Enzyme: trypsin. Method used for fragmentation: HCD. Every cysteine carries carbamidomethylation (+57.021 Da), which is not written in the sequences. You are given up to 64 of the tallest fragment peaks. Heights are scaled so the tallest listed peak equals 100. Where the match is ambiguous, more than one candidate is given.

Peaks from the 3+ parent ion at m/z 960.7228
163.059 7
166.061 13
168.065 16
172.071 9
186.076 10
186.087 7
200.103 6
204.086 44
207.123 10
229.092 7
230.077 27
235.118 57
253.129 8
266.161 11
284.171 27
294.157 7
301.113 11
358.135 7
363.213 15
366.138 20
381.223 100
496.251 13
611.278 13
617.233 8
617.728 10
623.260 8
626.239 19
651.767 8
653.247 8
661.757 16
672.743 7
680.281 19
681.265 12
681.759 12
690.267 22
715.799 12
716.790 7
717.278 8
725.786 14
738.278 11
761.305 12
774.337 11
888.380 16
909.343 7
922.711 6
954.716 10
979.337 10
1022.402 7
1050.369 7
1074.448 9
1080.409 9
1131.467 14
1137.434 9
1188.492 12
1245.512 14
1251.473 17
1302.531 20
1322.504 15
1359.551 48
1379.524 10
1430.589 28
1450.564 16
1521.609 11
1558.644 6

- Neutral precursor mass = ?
  2879.147 Da, from (m/z − 1.00728) × 3.

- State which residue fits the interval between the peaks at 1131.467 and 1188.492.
  Between the peaks lies a gap of 57.025, matching glycine (G), for which the residue mass is 57.021.

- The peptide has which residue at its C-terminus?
  Lysine (K).

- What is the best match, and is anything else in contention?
  DNAGDQHGGGGGGGGGAGAAGGGGGGENYDDPHK
Certainty: near certain

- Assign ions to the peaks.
  internal GGG at 172.071, internal NA at 186.087, internal AGA at 200.103, internal PH-CO at 207.123, internal GGGG at 229.092, b2+ at 230.077, internal PH at 235.118, y2-H2O+ at 266.161, y2+ at 284.171, b3+ at 301.113, b4+ at 358.135, y3-H2O+ at 363.213, y3+ at 381.223, y4+ at 496.251, y5+ at 611.278, b16-H2O++ at 617.233, b16-NH3++ at 617.728, y12++ at 623.260, b16++ at 626.239, y13++ at 651.767, b17-NH3++ at 653.247, b17++ at 661.757, y14++ at 680.281, b18-H2O++ at 681.265, b18-NH3++ at 681.759, b18++ at 690.267, y15++ at 715.799, b19-NH3++ at 717.278, b19++ at 725.786, b7+ at 738.278, b20++ at 761.305, y6+ at 774.337, y7+ at 888.380, b10+ at 909.343, precursor-H2O+++ at 954.716, y9+ at 1074.448, b13+ at 1080.409, y10+ at 1131.467, b14+ at 1137.434, y11+ at 1188.492, y12+ at 1245.512, b16+ at 1251.473, y13+ at 1302.531, b17+ at 1322.504, y14+ at 1359.551, b18+ at 1379.524, y15+ at 1430.589, b19+ at 1450.564, b20+ at 1521.609, y17+ at 1558.644

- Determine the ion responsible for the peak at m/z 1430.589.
  Identity of m/z 1430.589: y15+ - the last 15 residues (AGGGGGGENYDDPHK), charge 1+.

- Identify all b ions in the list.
  b2, b3, b4, b7, b10, b13, b14, b16, b17, b18, b19 and b20.

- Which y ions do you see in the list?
  y2, y3, y4, y5, y6, y7, y9, y10, y11, y12, y13, y14, y15 and y17.